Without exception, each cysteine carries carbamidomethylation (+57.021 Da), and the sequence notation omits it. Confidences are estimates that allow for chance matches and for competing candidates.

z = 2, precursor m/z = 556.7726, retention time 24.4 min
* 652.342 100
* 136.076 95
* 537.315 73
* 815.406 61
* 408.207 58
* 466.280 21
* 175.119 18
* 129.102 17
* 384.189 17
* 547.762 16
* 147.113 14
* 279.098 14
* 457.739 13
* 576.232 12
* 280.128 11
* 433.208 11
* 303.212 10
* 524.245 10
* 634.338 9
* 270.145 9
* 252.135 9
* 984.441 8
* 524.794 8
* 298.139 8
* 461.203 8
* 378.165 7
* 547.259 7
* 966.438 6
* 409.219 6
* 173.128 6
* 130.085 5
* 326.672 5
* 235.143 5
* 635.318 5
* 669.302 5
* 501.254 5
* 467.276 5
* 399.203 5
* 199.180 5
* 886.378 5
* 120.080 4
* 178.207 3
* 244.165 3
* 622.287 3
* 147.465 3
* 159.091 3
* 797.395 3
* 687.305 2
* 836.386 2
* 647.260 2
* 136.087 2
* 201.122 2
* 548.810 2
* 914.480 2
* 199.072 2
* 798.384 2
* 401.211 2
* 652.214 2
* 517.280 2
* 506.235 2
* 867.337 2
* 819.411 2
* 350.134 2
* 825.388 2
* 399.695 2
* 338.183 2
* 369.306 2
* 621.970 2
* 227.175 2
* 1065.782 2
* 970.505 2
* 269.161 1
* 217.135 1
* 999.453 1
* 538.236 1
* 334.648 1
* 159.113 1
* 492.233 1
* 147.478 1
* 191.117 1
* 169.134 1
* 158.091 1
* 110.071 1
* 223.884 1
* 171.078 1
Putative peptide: [-17.0265]-QSVYDAYRK
P(correct): 99%
Next best: nothing close
Modifications: cyclisation to pyroglutamate on the N-terminus
Monoisotopic mass: 1111.5298 Da
Matched intensity: 78%
Bonds covered: 8 of 8
Residues the ladder does not order: none
Annotation: 129.102 y(1)-H2O+ | 130.085 y(1)-NH3+ | 136.076 immonium Y | 147.113 y(1)+ | 171.078 a(2)+ | 199.072 b(2)+ | 269.161 y(4)++ | 270.145 a(3)+ | 279.098 internal YD | 280.128 b(3)-H2O+ | 298.139 b(3)+ | 303.212 y(2)+ | 326.672 y(5)++ | 350.134 internal YDA | 378.165 internal VYD | 399.203 y(6)-H2O++ | 399.695 y(6)-NH3++ | 408.207 y(6)++ | 433.208 a(4)+ | 457.739 y(7)++ | 461.203 b(4)+ | 466.280 y(3)+ | 467.276 y(3)+ isotope | 501.254 y(8)++ | 506.235 internal DAYR | 537.315 y(4)+ | 547.762 precursor-H2O++ | 576.232 b(5)+ | 634.338 y(5)-H2O+ | 635.318 y(5)-NH3+ | 647.260 b(6)+ | 652.342 y(5)+ | 797.395 y(6)-H2O+ | 798.384 y(6)-NH3+ | 815.406 y(6)+ | 914.480 y(7)+ | 966.438 b(8)+

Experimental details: Conditions of this sample: run type: standard; material: synthetic tryptic peptide pool. Instrument: Orbitrap Fusion ETD; fragmentation: HCD. Sample: chemically synthesised peptides.